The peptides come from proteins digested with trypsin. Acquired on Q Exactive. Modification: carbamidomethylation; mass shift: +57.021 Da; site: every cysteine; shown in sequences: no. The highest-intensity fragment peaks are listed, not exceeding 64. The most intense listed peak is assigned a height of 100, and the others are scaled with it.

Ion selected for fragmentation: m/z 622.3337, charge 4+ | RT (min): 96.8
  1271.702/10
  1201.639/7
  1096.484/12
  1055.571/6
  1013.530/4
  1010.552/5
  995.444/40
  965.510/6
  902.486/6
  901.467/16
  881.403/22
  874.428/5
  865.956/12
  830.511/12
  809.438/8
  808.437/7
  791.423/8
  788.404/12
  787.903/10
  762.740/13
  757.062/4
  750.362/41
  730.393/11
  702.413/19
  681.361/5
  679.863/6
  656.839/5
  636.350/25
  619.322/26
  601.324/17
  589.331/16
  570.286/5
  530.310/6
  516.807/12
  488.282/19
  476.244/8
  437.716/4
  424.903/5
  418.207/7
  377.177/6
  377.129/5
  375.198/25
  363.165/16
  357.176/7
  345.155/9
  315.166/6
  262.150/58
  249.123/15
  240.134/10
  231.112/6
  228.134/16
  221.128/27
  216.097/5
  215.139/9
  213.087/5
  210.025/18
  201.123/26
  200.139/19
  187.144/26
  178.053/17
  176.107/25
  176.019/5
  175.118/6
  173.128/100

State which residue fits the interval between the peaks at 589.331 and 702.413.
The separation is 113.082, consistent with leucine or isoleucine (L/I) at residue mass 113.084.

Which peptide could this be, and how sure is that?
SLNLEKAGVDTSPDTQKILVDSR (prob. 0.99)

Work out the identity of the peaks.
* 173.128 = a2
* 262.150 = y2
* 201.123 = b2
* 636.350 = y11^2
* 702.413 = y6
* 200.139 = internal KA
* 901.467 = y17^2
* 589.331 = y5
* 228.134 = internal LN
* 762.740 = y21^3
* 788.404 = y14^2 iso1
* 830.511 = y7
* 865.956 = y16^2
* 730.393 = y13^2
* 787.903 = y14^2
* 1271.702 = y11
* 476.244 = y4
* 357.176 = internal NLE
* 377.177 = y3
* 530.310 = y9^2
* 965.510 = y18^2
* 679.863 = y12^2
* 1055.571 = b20^2
* 315.166 = b3
* 175.118 = y1
* 213.087 = internal PD
* 656.839 = b13^2
* 570.286 = internal PDTQK
Likely also present: FTNMMMIGGNK (2+), giving b2 249.123, b3 363.165, y4 375.198, y5 488.282, y6 619.322, y7 750.362, y8 881.403, y9 995.444